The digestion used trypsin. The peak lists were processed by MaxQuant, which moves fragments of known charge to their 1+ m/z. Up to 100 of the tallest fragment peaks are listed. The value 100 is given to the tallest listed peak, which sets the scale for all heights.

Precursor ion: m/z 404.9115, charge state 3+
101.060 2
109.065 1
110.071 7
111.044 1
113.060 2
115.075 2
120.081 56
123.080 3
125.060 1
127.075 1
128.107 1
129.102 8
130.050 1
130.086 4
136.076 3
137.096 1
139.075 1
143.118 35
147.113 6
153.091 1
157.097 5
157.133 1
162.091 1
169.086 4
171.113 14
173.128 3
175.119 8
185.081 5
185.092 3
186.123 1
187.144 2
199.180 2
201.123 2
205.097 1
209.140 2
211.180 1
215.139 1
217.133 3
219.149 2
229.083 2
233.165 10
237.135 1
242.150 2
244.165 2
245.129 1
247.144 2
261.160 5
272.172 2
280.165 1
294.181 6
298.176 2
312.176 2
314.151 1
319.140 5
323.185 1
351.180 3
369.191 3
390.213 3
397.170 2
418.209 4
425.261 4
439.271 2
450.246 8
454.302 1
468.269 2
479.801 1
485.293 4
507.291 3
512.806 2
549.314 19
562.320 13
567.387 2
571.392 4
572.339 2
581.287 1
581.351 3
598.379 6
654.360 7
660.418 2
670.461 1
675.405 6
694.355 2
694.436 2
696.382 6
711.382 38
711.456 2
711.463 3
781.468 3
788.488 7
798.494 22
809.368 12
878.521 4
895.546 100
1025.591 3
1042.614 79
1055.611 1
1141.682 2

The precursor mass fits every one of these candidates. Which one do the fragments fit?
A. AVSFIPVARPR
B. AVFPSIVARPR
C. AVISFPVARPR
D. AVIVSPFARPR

The answer is B. Match counts for b and y ions: 6 for A, 9 for B, 6 for C and 5 for D.

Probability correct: 99%
Peak assignments:
- 175.12: y1 +R
- 272.17: y2 +P
- 598.38: y5 +VAR
- 711.46: y6 +I
- 798.49: y7 +S
- 895.55: y8 +P
- 1042.61: y9 +F
- 1141.68: y10 +V
- 171.11: b2 +AV
- 581.35: y5-NH3
- 694.44: y6-NH3
- 781.47: y7-NH3
- 878.52: y8-NH3
- 439.27: y8-H2O^2
- 1025.59: y9-NH3
- 512.81: y9-H2O^2
- 143.12: a2
- 157.10: internal PS-CO
- 173.13: internal SI-CO
- 185.09: internal PS
- 201.12: internal SI
- 217.13: internal FP-CO
- 219.15: internal VF-CO
- 245.13: internal FP
- 247.14: internal VF
- 280.17: internal PSI-H2O
- 298.18: internal PSI
- 120.08: immonium F